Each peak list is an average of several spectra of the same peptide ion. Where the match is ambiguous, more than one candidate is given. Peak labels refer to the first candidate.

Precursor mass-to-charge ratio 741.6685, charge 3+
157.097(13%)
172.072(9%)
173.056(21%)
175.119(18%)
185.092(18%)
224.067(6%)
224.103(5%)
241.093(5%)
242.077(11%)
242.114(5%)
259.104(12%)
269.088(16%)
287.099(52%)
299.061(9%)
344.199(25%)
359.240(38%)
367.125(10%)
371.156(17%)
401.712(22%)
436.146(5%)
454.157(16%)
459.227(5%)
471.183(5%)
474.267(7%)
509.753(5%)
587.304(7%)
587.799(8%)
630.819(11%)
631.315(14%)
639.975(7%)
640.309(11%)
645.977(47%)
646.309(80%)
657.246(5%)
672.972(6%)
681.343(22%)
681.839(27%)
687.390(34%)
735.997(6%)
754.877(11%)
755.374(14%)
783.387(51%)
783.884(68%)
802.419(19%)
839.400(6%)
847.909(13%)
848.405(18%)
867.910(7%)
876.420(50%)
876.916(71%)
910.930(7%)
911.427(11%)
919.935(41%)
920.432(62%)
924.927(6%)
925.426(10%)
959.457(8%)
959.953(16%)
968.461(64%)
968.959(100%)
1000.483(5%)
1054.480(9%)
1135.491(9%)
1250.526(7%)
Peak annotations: 157.10 internal-GV, 172.07 internal-GN, 173.06 b2, 175.12 y1, 185.09 internal-PS, 224.10 internal-PSG-18, 242.11 internal-PSG, 259.10 a3, 269.09 b3-18, 287.10 b3, 344.20 y6^2, 359.24 y3, 367.13 b4-17, 371.16 internal-PSGE, 401.71 y7^2, 454.16 b5-17, 459.23 y8^2, 471.18 b5, 474.27 y4, 509.75 y9^2, 587.80 y11^2, 631.32 y12^2, 646.31 y19^3, 657.25 b7, 681.84 y13^2, 687.39 y6, 736.00 prec-17^3, 755.37 y14^2, 783.88 y15^2, 802.42 y7, 839.40 y16-18^2, 848.41 y16^2, 867.91 y17-18^2, 876.92 y17^2, 911.43 y18-18^2, 920.43 y18^2, 959.95 y19-18^2, 968.96 y19^2, 1000.48 y9-18, 1054.48 y21^2
ID: N[Deamidated]GNPSGEGFTSGVTN[Deamidated]N[Deamidated]GRDALR [95%]
Explained intensity: 68%
Cleavages seen: 18 of 21
Protein: Outer membrane porin C (ompC, P06996)
Species: Escherichia coli
Order not shown by the fragments: G12-V13, G17-R18, A20-L21

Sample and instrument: The sample was obtained from Escherichia coli. Fragmentation was carried out by HCD.